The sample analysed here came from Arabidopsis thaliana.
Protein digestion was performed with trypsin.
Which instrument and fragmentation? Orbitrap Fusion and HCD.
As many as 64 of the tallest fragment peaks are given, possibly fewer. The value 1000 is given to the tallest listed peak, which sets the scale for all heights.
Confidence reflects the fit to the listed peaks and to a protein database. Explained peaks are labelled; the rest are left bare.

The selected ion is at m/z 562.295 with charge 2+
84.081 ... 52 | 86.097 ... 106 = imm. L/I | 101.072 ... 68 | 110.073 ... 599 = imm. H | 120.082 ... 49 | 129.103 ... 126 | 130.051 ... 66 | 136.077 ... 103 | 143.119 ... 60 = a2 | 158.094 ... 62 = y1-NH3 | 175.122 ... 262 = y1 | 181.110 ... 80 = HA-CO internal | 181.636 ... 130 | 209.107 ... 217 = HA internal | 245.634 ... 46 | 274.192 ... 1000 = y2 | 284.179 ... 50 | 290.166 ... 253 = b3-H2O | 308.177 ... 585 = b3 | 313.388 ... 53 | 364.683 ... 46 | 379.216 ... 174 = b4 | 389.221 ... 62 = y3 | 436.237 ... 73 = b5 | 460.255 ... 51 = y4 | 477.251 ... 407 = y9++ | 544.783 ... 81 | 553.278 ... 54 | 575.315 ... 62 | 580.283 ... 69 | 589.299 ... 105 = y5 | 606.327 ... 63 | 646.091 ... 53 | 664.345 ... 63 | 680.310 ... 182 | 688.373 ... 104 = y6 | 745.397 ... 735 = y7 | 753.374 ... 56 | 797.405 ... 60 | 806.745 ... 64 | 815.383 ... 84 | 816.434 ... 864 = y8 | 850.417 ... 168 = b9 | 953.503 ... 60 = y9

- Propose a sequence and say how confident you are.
  GLHAGVEADVR (confidence 99%)

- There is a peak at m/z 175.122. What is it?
  Peak at m/z 175.122, assigned y1: the last residue (R), charge 1+.

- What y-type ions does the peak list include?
  y1, y2, y3, y4, y5, y6, y7, y8 and y9.

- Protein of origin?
  Splicing factor Cactin (CTN, F4I2J8), residues 372 to 382 (other genes whose proteins hold it: 2).

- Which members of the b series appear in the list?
  b3, b4, b5 and b9.